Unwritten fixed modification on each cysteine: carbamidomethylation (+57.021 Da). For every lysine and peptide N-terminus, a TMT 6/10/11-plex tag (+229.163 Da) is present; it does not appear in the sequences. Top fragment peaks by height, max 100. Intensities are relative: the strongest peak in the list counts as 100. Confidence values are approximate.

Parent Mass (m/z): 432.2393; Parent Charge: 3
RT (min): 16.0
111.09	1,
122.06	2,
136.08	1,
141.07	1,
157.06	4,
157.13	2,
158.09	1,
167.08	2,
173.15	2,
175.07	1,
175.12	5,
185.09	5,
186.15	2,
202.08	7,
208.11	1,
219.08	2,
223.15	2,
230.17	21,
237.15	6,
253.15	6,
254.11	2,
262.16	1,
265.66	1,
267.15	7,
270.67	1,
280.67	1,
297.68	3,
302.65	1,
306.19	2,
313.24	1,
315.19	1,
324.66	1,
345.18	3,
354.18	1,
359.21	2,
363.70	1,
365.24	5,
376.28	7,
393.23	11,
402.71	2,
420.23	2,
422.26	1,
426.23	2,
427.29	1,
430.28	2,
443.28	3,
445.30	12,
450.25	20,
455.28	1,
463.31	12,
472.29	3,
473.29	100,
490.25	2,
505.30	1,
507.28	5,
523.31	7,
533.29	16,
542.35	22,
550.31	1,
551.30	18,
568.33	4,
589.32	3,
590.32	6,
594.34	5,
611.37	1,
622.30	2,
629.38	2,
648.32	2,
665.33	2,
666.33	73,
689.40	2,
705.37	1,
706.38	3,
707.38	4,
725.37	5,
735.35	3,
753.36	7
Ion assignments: y1 +K at 376.28 | y2 +S[-18.0106] at 445.30 | y2^2 at 223.15 | y3 +P at 542.35 | y4 +S at 629.38 | y4^2 at 315.19 | b1 +Y at 393.23 | b2 +G at 450.25 | b3 +T at 551.30 | b4 +D at 666.33 | b5 +S at 753.36 | y2-H2O at 427.29 | y4-H2O at 611.37 | y4-H2O^2 at 306.19 | y5-H2O^2 at 363.70 | b3-H2O at 533.29 | b4-H2O at 648.32 | b5-H2O at 735.35 | a1 at 365.24 | a2 at 422.26 | a3 at 523.31 | a5 at 725.37 | parent-H2O^3 at 426.23 | internal-PS[-18.0106] at 167.08 | internal-SP at 185.09 | internal-SPS[-18.0106] at 254.11 | Imm-Y at 136.08 | intact tag at 230.17
Top candidate: YGTDSPS[-18.0106]K [probable, 90%]
Chemical formula: C52[13C]8H93N11[15N]2O18 | Calculated mass: 1293.6971 Da | Precursor error: -0.8 ppm | From protein: Copper-binding protein MbnP-like domain-containing protein (EU348_12590, A0A411DNM6) | Residues: 176-183 | Precursor neutral mass: 1293.696 Da

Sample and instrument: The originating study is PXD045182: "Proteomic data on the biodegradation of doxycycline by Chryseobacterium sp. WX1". Sample: Chryseobacterium sp. P567. Recorded for this sample: strain: WX1; material: cells; time: 24 h; medium: doxycycline degradation medium. Peptides were produced with trypsin as the protease. Fragmentation: HCD; instrument: Orbitrap Exploris 480.